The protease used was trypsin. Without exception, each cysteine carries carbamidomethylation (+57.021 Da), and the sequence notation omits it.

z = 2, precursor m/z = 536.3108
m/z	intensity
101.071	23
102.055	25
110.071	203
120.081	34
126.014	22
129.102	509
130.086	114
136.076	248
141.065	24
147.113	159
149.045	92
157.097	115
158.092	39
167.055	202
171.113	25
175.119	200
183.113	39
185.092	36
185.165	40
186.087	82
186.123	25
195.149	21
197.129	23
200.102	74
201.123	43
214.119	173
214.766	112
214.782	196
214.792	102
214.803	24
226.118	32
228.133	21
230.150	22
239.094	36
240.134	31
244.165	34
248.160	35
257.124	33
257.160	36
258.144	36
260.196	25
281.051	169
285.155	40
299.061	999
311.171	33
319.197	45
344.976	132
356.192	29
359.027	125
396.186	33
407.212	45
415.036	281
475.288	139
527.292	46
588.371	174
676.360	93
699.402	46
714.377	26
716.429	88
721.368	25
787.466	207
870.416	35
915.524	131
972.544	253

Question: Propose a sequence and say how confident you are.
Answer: VGGAAQIK[+27.9949]ATK
Posterior probability: 90%
Other possibilities: none in contention

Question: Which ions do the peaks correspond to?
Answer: 147.11 is y1, 248.16 is y2, 319.20 is y3, 475.29 is y4, 588.37 is y5, 716.43 is y6, 787.47 is y7, 915.52 is y9, 972.54 is y10, 157.10 is b2, 214.12 is b3, 285.16 is b4, 356.19 is b5, 130.09 is y1-NH3, 230.15 is y2-H2O, 699.40 is y6-NH3, 129.10 is a2, 186.12 is a3, 257.16 is a4, 186.09 is int GGA, 200.10 is int GAA, 257.12 is int GGAA, 101.07 is imm Q

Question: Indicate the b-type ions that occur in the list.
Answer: b2, b3, b4 and b5.

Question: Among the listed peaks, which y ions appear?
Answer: y1, y2, y3, y4, y5, y6, y7, y9 and y10.